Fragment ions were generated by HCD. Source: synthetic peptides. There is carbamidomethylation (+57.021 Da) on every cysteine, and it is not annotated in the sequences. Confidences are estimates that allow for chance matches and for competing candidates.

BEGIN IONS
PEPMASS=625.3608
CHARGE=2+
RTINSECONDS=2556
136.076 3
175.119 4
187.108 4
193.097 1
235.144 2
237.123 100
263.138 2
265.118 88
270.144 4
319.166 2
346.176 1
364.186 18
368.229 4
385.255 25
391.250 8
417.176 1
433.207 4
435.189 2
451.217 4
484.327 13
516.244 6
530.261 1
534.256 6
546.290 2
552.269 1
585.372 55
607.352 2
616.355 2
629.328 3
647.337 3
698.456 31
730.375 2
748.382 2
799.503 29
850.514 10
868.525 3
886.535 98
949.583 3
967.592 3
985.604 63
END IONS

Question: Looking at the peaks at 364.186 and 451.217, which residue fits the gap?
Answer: The spacing comes out at 87.031. That corresponds to serine (S), residue mass 87.032.

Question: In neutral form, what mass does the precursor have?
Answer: 1248.707 Da, where the mass equals 2 times (m/z − 1.00728).

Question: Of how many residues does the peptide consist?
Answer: Peptide length = 11 residues.

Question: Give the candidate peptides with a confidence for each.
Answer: TYVSTITVPLR (prob. 0.99)

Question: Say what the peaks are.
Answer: 175.119 -> y1, 385.255 -> y3, 484.327 -> y4, 585.372 -> y5, 698.456 -> y6, 799.503 -> y7, 886.535 -> y8, 985.604 -> y9, 265.118 -> b2, 364.186 -> b3, 451.217 -> b4, 552.269 -> b5, 368.229 -> y3-NH3, 391.250 -> y7-H2O^2, 868.525 -> y8-H2O, 967.592 -> y9-H2O, 346.176 -> b3-H2O, 433.207 -> b4-H2O, 534.256 -> b5-H2O, 647.337 -> b6-H2O, 748.382 -> b7-H2O, 237.123 -> a2, 616.355 -> parent-H2O^2, 187.108 -> internal VS, 235.144 -> internal YV-CO, 263.138 -> internal YV, 136.076 -> imm. Y

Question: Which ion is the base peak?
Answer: m/z 237.123 is identified as a2, representing the first 2 residues (TY), charge 1+, minus CO.

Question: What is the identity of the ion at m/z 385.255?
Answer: mz=385.255; ion=y3; description=the last 3 residues (PLR), charge 1+